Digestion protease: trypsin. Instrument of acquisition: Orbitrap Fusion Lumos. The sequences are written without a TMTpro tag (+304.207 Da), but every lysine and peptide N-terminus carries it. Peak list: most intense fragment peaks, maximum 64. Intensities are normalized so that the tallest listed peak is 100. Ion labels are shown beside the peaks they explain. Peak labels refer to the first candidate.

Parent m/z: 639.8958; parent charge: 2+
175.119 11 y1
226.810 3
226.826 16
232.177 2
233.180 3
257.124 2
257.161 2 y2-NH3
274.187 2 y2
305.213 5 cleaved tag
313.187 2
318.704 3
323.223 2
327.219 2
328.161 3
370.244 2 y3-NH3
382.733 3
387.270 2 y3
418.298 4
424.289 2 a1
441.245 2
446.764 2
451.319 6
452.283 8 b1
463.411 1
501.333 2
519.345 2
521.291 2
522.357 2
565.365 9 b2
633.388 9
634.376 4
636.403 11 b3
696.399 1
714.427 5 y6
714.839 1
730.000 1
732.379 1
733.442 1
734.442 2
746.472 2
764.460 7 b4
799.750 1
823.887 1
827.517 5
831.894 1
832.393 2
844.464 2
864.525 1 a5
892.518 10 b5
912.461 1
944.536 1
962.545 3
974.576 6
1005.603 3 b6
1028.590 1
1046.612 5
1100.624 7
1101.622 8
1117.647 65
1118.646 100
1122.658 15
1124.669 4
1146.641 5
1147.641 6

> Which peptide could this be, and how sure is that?
FIAQQIVR (99%)